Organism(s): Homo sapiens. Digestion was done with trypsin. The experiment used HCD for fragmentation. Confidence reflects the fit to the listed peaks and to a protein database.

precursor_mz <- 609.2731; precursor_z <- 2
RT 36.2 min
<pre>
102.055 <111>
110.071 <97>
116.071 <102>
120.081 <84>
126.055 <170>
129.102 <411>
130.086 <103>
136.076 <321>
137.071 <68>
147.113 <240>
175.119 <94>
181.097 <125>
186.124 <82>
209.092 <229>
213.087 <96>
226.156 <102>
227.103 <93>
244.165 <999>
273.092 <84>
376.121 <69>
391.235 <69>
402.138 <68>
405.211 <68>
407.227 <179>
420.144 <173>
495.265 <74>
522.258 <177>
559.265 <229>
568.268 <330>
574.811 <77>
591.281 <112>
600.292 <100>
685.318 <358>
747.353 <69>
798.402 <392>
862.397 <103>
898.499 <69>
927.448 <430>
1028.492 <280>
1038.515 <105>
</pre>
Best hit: [Acetyl]-M[Oxidation]TELYDYPK (prob. 99%)
Elemental formula: C55H80N10O19S; Calculated monoisotopic mass: 1216.5322 Da; Mass error: -0.4 ppm; Explained intensity: 62%; Bond coverage: 8 of 8; Protein's organism: Homo sapiens; Measured neutral mass: 1216.532 Da; Residues the ladder does not order: none
Labelled peaks:
| m/z | ion |
|---|---|
| 147.113 | y1 |
| 244.165 | y2 |
| 407.227 | y3 |
| 522.258 | y4 |
| 685.318 | y5 |
| 798.402 | y6 |
| 927.448 | y7 |
| 1028.492 | y8 |
| 420.144 | b3 |
| 129.102 | y1-H2O |
| 130.086 | y1-NH3 |
| 226.156 | y2-H2O |
| 227.103 | b2-CH4SO |
| 273.092 | b2-H2O |
| 102.055 | imm. E |
| 136.076 | imm. Y |